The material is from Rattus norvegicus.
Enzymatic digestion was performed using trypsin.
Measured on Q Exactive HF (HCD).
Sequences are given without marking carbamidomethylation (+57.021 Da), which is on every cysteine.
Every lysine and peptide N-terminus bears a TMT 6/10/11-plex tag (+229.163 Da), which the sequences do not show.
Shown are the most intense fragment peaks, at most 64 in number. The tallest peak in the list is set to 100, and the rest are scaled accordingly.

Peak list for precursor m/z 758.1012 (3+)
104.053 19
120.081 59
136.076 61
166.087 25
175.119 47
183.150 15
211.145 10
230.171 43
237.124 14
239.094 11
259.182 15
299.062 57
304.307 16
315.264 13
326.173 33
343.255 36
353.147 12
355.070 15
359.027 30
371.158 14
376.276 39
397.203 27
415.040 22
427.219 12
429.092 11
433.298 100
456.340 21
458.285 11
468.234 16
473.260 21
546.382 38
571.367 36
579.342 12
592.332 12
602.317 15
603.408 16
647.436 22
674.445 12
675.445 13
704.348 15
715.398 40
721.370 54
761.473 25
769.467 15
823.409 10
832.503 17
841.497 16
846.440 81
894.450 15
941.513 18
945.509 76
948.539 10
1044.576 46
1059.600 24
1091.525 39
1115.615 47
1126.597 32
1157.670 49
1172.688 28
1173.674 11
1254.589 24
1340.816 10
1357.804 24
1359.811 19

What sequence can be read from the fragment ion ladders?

Precursor neutral mass is 2271.282 Da (m/z 758.1012, charge state 3+).

y series | from C-terminus | start H2O + H+ (19.018):
y1 376.276: +357.258 = K(+229.16)
y2 433.298: +57.022 = G
y3 546.382: +113.084 = L/I
y4 647.436: +101.054 = T
y5 761.473: +114.037 = N
y6 832.503: +71.030 = A
y 1157.670: +325.167 = a gap that this step does not resolve
Remainder from the last y ion to MH+: 1114.62 = a gap that this step does not resolve

From a start of one proton (1.007), the b ions read from the N-terminal end:
b 602.317: +601.310 = tentatively W + W, after taking off the terminal +229.16
b 715.398: +113.081 = L/I
b 846.440: +131.042 = M
b 945.509: +99.069 = V
b 1044.576: +99.067 = V
b 1115.615: +71.039 = A

Combined: {601.310}LMVVA{325.167}ANTLGK. These steps give only the mass of each gap. I and L are not distinguished.

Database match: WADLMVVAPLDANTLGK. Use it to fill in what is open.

601.310 = (+229.16)-WAD (calculated 601.306)
325.167 = PLD (calculated 325.164)
Peptide mass: 2271.270 Da (calculated).

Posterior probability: 99%
What each peak is: M immonium at 104.053, intact tag at 230.171, PLD internal at 326.173, y1 at 376.276, y2 at 433.298, y3 at 546.382, y9++ at 579.342, b3 at 602.317, y4 at 647.436, b4 at 715.398, y5 at 761.473, y6 at 832.503, b5 at 846.440, b6 at 945.509, b7 at 1044.576, b8 at 1115.615, y9 at 1157.670